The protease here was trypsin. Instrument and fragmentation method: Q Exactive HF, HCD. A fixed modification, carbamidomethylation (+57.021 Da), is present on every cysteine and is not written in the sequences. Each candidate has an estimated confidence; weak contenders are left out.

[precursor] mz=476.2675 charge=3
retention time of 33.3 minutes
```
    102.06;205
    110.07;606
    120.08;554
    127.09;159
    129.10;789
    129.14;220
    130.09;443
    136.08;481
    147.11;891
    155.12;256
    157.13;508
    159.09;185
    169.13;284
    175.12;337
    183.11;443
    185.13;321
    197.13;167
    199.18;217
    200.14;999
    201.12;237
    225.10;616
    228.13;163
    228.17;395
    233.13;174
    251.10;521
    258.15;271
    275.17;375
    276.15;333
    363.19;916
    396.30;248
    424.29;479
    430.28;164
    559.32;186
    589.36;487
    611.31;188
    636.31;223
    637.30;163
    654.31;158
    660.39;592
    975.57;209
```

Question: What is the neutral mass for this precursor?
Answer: 1425.781 Da, from (m/z − 1.00728) × 3.

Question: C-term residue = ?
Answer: That is lysine (K).

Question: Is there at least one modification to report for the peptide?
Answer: Negative.

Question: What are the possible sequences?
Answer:
1) NLSHTTIAILSEK	confident

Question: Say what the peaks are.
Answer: 102.06 = immonium E; 110.07 = immonium H; 129.10 = y1-H2O; 130.09 = y1-NH3; 147.11 = y1; 157.13 = IA-CO internal; 183.11 = LS-H2O internal; 185.13 = IA internal; 200.14 = a2; 201.12 = LS internal; 225.10 = SH internal; 228.13 = b2; 258.15 = y2-H2O; 276.15 = y2; 363.19 = y3; 589.36 = y5; 636.31 = b6-H2O; 637.30 = b6-NH3; 654.31 = b6; 660.39 = y6; 975.57 = y9

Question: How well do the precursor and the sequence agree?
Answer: Since the calculated m/z is 476.2682, the error works out to -1.5 ppm.